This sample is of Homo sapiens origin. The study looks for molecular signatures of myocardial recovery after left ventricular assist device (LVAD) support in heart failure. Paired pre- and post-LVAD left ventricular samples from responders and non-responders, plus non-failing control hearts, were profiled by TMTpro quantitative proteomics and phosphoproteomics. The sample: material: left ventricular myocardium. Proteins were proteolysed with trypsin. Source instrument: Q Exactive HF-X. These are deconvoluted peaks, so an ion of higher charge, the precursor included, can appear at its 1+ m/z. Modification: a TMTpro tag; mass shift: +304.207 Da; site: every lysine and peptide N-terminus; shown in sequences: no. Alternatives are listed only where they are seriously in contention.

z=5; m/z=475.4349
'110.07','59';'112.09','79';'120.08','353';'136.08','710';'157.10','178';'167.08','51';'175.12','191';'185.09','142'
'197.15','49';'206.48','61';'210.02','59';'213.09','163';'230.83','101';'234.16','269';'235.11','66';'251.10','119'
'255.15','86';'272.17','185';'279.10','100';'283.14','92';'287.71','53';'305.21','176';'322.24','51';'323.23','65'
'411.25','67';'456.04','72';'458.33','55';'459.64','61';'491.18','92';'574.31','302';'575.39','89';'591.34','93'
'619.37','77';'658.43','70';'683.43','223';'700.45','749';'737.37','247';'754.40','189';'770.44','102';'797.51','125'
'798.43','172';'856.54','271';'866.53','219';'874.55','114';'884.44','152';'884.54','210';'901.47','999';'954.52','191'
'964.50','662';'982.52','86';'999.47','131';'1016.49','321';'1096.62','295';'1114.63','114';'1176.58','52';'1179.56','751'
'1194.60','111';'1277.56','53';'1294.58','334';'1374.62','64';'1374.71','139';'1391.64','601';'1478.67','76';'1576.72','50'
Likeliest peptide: RRT(+79.97)PSPDYDFYYRPR
How sure: 0.60
Alternative assignments: RRTPS(+79.97)PDYDFYYRPR 0.40
The doubt is over which residue is modified.
Protein match: Titin (TTN, Q8WZ42)
Neutral mass: 2372.138 Da
Peaks accounted for, taking the likeliest candidate:
901.47: y6
1179.56: y8
700.45: b3-H3PO4
136.08: imm. Y
964.50: b5-H2O
1391.64: y10
120.08: imm. F
1294.58: y9
1016.49: y7
574.31: y4-NH3
1096.62: b7-H3PO4
737.37: y5-NH3
884.54: b5-H3PO4
954.52: a5
175.12: y1
754.40: y5
272.17: y2
157.10: int PS-CO
305.21: whole tag
798.43: b3
213.09: int PD
884.44: y6-NH3
185.09: int PS
1374.71: b9-H3PO4
999.47: y7-NH3
797.51: b4-H3PO4
251.10: int DY-CO
1194.60: b7
770.44: a3
279.10: int DY
591.34: y4
491.18: int PDYD
255.15: y2-NH3
982.52: b5
112.09: imm. R-NH3
1478.67: y11
411.25: y3-NH3
1374.62: y10-NH3
206.48: b2+++
1277.56: y9-NH3
1176.58: b7-H2O
167.08: int PS-H2O